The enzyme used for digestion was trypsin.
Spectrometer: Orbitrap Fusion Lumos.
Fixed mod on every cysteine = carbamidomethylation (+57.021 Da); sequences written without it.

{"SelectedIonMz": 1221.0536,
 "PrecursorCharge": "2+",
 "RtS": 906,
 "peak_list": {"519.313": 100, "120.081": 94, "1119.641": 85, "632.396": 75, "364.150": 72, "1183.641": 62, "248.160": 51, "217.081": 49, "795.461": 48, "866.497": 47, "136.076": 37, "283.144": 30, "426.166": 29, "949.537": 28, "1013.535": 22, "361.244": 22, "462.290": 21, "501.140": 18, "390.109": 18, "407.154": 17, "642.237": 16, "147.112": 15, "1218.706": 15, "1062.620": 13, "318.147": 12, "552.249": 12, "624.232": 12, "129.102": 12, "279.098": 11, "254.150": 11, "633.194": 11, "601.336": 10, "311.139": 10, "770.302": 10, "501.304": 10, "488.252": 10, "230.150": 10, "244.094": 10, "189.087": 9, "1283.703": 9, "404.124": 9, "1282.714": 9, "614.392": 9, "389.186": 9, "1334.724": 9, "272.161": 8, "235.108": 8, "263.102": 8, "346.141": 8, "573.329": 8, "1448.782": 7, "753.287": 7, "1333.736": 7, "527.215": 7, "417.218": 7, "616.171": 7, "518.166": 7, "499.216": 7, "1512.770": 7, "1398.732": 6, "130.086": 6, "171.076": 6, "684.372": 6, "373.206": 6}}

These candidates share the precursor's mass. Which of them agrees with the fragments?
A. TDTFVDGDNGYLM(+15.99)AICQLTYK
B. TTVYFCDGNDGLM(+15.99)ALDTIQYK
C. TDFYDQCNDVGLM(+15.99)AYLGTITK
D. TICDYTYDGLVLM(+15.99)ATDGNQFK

Which one? C, TDFYDQCNDVGLM(+15.99)AYLGTITK.

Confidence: 0.99
Ions assigned: y5 519.313 | imm F 120.081 | y11-CH4SO 1119.641 | y6 632.396 | b3 364.150 | y11 1183.641 | y2 248.160 | b2 217.081 | y7 795.461 | y8 866.497 | imm Y 136.076 | int FY-CO 283.144 | int DFY 426.166 | y9-CH4SO 949.537 | y9 1013.535 | y3 361.244 | y4 462.290 | int CND 390.109 | int YDQ 407.154 | b5 642.237 | y1 147.112 | y12-CH4SO 1218.706 | y10-CH4SO 1062.620 | int GLM(+15.99) 318.147 | b5-H2O 624.232 | y1-H2O 129.102 | int YD 279.098 | int LGT-H2O 254.150 | int FY 311.139 | b6 770.302 | y5-H2O 501.304 | y2-H2O 230.150 | int DQ 244.094 | a2 189.087 | int DQC 404.124 | y12 1282.714 | y6-H2O 614.392 | int GLM(+15.99)A 389.186 | int LGT 272.161 | int AY 235.108 | int DF 263.102 | b3-H2O 346.141 | y13-CH4SO 1333.736 | b4 527.215 | int VGLM(+15.99) 417.218 | int DQCN 518.166 | a4 499.216 | y1-NH3 130.086 | int GTIT 373.206